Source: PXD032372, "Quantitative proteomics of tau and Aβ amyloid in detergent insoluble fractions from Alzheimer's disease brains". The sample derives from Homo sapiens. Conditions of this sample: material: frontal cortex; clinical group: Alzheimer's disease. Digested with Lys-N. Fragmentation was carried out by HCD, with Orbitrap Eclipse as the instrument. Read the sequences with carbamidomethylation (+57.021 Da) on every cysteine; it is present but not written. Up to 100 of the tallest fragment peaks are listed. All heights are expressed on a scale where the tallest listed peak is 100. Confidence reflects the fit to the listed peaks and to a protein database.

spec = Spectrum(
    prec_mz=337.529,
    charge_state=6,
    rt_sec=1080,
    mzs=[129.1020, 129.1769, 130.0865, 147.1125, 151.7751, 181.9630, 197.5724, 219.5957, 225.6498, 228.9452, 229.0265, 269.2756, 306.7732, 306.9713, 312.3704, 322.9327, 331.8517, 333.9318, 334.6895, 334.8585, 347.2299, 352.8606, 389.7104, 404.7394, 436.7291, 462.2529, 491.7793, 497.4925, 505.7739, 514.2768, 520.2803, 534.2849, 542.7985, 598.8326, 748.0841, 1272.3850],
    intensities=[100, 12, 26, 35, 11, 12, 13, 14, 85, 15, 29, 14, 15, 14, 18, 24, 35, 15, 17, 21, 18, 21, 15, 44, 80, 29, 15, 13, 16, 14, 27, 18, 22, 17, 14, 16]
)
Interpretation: KRAVAREESGKPGAHVTVK - probable, 90%
Theoretical neutral mass: 2019.1338 Da
Explained intensity: 38%
Backbone bonds with an ion: 4 of 18
Protein: Heterogeneous nuclear ribonucleoproteins A2/B1 (HNRNPA2B1, P22626)
Species: Homo sapiens
Labelled peaks: 147.1125 = y1, 347.2299 = y3, 404.7394 = y8++, 542.7985 = b10++, 129.1020 = y1-H2O, 130.0865 = y1-NH3, 462.2529 = b8-NH3++, 505.7739 = b9-NH3++, 534.2849 = b10-NH3++, 334.6895 = parent-NH3^6, 334.8585 = parent-NH3^6 isotope